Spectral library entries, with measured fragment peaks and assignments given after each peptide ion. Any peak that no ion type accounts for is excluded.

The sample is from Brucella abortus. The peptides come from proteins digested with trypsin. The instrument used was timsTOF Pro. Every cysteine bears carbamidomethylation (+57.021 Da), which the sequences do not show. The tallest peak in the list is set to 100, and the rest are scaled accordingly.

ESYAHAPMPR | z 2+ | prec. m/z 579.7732
272.173	4	y2
354.685	4	y6^2
500.264	29	y4
515.251	3	y9^2
560.246	6	a5
570.229	2	b5-H2O
571.304	34	y5
588.244	7	b5
659.280	9	b6
708.360	15	y6
779.397	10	y7
869.369	3	b8-H2O
942.459	5	y8
1158.537	100	precursor
Chance of being right: 99%

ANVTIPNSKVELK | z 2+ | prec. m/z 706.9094
285.154	12	b3
368.192	69	b4-H2O
369.177	9	b4-NH3
371.234	7	y3-H2O
386.206	72	b4
471.293	11	a5
481.276	27	b5-H2O
499.290	8	b5
514.314	18	y9^2
526.302	9	internal-PNSKV
564.837	13	y10^2
614.375	12	y11^2
655.346	18	internal-PNSKVE
703.432	5	y6
817.466	7	y7
914.533	29	y8
1024.581	5	b10
1111.621	5	y10-NH3
1128.654	7	y10
1412.818	100	precursor
Chance of being right: 99%

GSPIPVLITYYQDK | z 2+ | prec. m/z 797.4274
211.143	3	internal-PI
224.103	3	b3-H2O
262.136	2	y2
310.214	13	internal-IPV
327.202	10	a4
337.191	2	b4-H2O
355.197	11	b4
423.299	2	internal-IPVL
551.318	8	b6
553.264	5	y4
611.336	2	y10-H2O^2
664.410	4	b7
716.328	6	y5
725.399	5	y12^2
777.497	2	b8
817.370	8	y6
930.459	13	y7
1043.547	8	y8
1142.623	3	y9
1221.655	2	y10-H2O
1239.660	100	y10
Chance of being right: 99%

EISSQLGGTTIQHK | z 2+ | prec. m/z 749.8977
242.150	4	internal-QL
284.174	3	y2
312.156	5	b3-H2O
330.163	4	b3
394.220	4	y3-H2O
395.202	5	y3-NH3
399.190	9	b4-H2O
412.223	6	y3
416.215	6	internal-ISSQ
468.776	3	y9-H2O^2
527.244	5	b5-H2O
532.797	6	y10-H2O^2
541.803	5	y10^2
545.259	14	b5
576.815	3	y11-NH3^2
626.365	4	y5
628.831	13	y12^2
658.336	6	b6
772.392	5	b8
784.443	8	y7
823.451	9	y8-H2O
841.454	54	y8
954.536	39	y9
1065.565	4	y10-NH3
1169.632	4	y11
1238.638	10	y12-H2O
1256.652	3	y12
1369.754	6	y13
1498.789	100	precursor
Chance of being right: 99%

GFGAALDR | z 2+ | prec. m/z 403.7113
272.135	11	y2-H2O
290.146	48	y2
394.712	6	precursor-H2O^2
474.268	35	y4
545.299	18	y5
584.313	6	y6-H2O
585.293	8	y6-NH3
602.327	100	y6
Chance of being right: 98%